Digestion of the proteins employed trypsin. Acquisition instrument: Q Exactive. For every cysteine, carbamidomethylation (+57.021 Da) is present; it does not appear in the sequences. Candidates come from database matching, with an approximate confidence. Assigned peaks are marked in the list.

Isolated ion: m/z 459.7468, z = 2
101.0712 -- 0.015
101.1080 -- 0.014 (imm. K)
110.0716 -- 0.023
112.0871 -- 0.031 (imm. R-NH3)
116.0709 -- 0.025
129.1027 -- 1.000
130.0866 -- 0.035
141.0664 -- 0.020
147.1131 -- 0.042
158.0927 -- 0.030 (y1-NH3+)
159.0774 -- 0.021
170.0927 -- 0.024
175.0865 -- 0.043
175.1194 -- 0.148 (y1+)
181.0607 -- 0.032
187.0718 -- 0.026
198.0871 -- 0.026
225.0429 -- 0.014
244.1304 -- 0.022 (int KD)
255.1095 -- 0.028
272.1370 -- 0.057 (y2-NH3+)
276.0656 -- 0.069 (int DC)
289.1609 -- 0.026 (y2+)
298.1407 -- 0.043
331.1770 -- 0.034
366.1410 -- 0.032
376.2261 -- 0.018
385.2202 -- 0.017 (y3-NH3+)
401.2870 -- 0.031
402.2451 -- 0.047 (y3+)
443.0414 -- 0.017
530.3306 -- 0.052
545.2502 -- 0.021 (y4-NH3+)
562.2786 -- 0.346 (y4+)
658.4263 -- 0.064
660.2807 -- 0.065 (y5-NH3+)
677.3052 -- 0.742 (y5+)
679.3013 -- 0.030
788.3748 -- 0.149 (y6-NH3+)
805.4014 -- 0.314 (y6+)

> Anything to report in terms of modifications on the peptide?
No reportable modification.

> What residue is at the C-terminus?
Arginine, i.e. R.

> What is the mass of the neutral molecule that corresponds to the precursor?
Mass (neutral) 917.479 Da, computed as (m/z − 1.00728) × 2.

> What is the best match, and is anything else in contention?
  IKDCLNR	0.99

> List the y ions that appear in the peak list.
y1, y2, y3, y4, y5 and y6.

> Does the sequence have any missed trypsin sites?
Total missed: 1 (after K2).

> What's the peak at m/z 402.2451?
What appears at m/z 402.2451 is y3+, namely the last 3 residues (LNR), charge 1+.